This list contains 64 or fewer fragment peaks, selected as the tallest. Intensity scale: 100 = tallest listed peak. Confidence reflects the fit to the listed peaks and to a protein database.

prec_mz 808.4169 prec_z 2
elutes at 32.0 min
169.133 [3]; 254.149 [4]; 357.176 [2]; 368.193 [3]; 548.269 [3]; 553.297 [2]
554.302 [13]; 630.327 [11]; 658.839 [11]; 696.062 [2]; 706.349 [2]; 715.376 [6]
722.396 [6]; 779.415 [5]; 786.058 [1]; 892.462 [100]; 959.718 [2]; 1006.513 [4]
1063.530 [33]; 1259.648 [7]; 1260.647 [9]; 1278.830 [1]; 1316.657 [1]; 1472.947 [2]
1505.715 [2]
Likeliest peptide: GEIGPVGNP[Oxidation]GPAGPAGPR (0.45) or GELGPVGNP[Oxidation]GPAGPAGPR (0.45)
These differ only by I and L, which have the same mass.
Annotation for the leading candidate:
892.462: y10
1063.530: y12
554.302: y6
630.327: y14 2+
658.839: y15 2+
1260.647: y14 isotope
1259.648: y14
722.396: y8
715.376: y16 2+
779.415: y9
1006.513: y11
254.149: internal-GPV
368.193: internal-PVGN
357.176: b4
706.349: b8-H2O
553.297: b6
1316.657: y15

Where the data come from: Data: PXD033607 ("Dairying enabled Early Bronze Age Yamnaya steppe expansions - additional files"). Proteins were cut into peptides with trypsin. The instrument was Q Exactive HF.